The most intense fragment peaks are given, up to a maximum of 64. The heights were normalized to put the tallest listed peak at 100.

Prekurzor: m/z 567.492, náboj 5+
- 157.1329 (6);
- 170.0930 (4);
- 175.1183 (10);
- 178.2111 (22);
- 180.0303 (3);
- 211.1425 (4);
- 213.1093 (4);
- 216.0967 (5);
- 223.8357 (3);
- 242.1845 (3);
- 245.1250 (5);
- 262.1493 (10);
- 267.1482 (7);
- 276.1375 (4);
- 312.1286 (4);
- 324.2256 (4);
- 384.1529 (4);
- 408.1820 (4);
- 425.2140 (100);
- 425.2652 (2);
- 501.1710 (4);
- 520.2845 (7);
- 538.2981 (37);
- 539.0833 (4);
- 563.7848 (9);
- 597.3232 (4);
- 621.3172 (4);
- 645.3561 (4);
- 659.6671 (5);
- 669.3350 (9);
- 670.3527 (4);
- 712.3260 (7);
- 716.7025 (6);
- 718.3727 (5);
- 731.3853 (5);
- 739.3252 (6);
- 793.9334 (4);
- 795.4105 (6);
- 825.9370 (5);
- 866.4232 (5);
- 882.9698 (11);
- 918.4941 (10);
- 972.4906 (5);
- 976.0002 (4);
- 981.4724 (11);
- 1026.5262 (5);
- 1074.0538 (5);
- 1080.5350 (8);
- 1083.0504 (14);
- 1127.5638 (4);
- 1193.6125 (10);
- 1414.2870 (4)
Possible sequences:
  GGTNADTIK(gg)LVK(gg)VHGGTTADMIYSR, very low
Precursor neutral mass: 2832.424 Da
Ions assigned:
- 157.1329 (6) (unknown);
- 170.0930 (4) (unknown);
- 175.1183 (10) (y1);
- 178.2111 (22) (unknown);
- 180.0303 (3) (unknown);
- 211.1425 (4) (unknown);
- 213.1093 (4) (y3(2+));
- 216.0967 (5) (b3);
- 223.8357 (3) (unknown);
- 242.1845 (3) (unknown);
- 245.1250 (5) (y2-17);
- 262.1493 (10) (y2);
- 267.1482 (7) (unknown);
- 276.1375 (4) (unknown);
- 312.1286 (4) (b4-18);
- 324.2256 (4) (unknown);
- 384.1529 (4) (b5-17);
- 408.1820 (4) (y3-17);
- 425.2140 (100) (y3);
- 425.2652 (2) (unknown);
- 501.1710 (4) (unknown);
- 520.2845 (7) (y4-18);
- 538.2981 (37) (y4);
- 539.0833 (4) (unknown);
- 563.7848 (9) (unknown);
- 597.3232 (4) (unknown);
- 621.3172 (4) (y16(3+));
- 645.3561 (4) (unknown);
- 659.6671 (5) (unknown);
- 669.3350 (9) (y5);
- 670.3527 (4) (unknown);
- 712.3260 (7) (b8-18);
- 716.7025 (6) (unknown);
- 718.3727 (5) (unknown);
- 731.3853 (5) (unknown);
- 739.3252 (6) (unknown);
- 793.9334 (4) (unknown);
- 795.4105 (6) (unknown);
- 825.9370 (5) (unknown);
- 866.4232 (5) (y15-17(2+));
- 882.9698 (11) (unknown);
- 918.4941 (10) (unknown);
- 972.4906 (5) (unknown);
- 976.0002 (4) (unknown);
- 981.4724 (11) (unknown);
- 1026.5262 (5) (unknown);
- 1074.0538 (5) (b20-18(2+));
- 1080.5350 (8) (unknown);
- 1083.0504 (14) (b20(2+));
- 1127.5638 (4) (unknown);
- 1193.6125 (10) (unknown);
- 1414.2870 (4) (unknown)

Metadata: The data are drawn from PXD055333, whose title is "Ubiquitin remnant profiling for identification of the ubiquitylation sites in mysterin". This sample is of Homo sapiens origin. The sample: strain: HEK293T; material: cells; genotype: mysterin RZ finger mutant (H4509A) overexpression; extract: K-ε-GG ubiquitin remnant peptide enrichment. The digestion used trypsin. Acquired on Orbitrap Fusion Lumos with HCD.